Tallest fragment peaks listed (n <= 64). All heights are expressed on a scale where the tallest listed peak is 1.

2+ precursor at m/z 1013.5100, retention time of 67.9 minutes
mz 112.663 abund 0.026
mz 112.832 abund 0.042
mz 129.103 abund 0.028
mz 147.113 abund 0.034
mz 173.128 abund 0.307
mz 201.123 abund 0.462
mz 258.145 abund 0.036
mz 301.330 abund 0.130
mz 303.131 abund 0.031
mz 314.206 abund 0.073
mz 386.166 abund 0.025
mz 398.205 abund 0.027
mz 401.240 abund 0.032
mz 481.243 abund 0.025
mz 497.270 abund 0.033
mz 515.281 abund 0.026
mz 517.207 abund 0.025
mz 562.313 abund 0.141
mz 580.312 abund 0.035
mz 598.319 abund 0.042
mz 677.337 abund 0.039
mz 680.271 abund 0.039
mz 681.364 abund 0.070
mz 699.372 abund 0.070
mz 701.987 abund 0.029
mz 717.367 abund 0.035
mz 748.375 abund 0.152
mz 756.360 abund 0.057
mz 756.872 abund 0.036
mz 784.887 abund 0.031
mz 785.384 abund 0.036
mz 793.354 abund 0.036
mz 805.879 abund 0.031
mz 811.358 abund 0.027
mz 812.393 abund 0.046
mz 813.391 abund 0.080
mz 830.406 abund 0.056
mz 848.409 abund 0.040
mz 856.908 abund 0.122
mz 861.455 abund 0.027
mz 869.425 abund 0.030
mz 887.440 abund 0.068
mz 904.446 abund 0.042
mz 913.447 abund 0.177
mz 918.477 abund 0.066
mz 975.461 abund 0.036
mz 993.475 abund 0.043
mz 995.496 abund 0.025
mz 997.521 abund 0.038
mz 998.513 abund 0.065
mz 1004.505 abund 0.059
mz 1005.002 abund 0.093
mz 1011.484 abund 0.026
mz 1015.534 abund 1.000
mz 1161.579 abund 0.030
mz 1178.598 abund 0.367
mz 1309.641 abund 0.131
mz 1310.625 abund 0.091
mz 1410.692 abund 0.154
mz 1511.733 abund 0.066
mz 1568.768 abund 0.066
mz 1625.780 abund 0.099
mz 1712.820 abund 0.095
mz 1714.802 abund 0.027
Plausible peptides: {"TVLSGGTTMYPGIADRMQK": "50%", "TVLSGGTTMYPGLADRMQK": "50%"}
Leucine and isoleucine cannot be told apart here.
Peak assignments under the best match:
129.10: y1-H2O
147.11: y1
173.13: a2
201.12: b2
258.15: y2-NH3
303.13: internal-SGGT
314.21: b3
401.24: b4
497.27: b6-H2O
515.28: b6
562.31: y4
598.32: b7-H2O
677.34: y5
699.37: b8-H2O
717.37: b8
748.38: y6
756.36: y13++
784.89: y14++
785.38: y14++ 13C
813.39: y15++
830.41: b9-H2O
848.41: b9
856.91: y16++
861.46: y7
904.45: y17-H2O++
913.45: y17++
918.48: y8
993.48: b10-H2O
997.52: y9-H2O
998.51: y9-NH3
1004.51: prec-H2O++
1005.00: prec-NH3++
1011.48: b10
1015.53: y9
1161.58: y10-NH3
1178.60: y10
1309.64: y11
1410.69: y12
1511.73: y13
1568.77: y14
1625.78: y15
1712.82: y16

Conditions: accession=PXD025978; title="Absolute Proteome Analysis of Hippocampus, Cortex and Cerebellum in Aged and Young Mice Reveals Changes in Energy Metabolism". The biological material was derived from Mus musculus. Digest: trypsin. Spectra were recorded on Q Exactive HF using HCD fragmentation.